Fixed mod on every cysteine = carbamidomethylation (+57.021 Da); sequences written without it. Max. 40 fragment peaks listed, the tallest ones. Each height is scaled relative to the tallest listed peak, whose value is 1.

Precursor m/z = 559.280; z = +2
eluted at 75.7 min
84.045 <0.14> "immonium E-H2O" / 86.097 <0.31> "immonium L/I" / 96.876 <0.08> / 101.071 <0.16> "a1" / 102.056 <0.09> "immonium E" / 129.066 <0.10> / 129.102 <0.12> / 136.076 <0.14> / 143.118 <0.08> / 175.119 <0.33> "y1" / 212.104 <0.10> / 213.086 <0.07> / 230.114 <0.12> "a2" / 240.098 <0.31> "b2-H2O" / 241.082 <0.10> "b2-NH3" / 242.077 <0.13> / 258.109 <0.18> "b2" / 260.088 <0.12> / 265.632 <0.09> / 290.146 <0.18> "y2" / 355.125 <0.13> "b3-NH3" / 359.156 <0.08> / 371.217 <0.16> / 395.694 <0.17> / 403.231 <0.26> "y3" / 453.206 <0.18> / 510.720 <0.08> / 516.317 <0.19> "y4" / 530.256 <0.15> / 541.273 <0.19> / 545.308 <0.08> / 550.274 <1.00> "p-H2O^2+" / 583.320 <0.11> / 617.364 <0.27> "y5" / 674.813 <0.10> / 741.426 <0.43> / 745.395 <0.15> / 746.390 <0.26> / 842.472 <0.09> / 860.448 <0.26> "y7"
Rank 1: QENETLIDR [almost certain]
Formula: C45H76N14O19 | Share of listed intensity explained: 55% | Cleavages seen: 6 of 8 | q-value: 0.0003 | Precursor neutral mass: 1116.545 Da | Residues whose order the peaks leave open: Q1-E2, N3-E4

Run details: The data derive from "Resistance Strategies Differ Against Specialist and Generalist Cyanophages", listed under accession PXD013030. Recorded for this sample: organism: Synechococcus; treatment: cyanophage infection. Proteolysis was carried out with trypsin. Peptides were fragmented with HCD and the spectra were recorded on Q Exactive.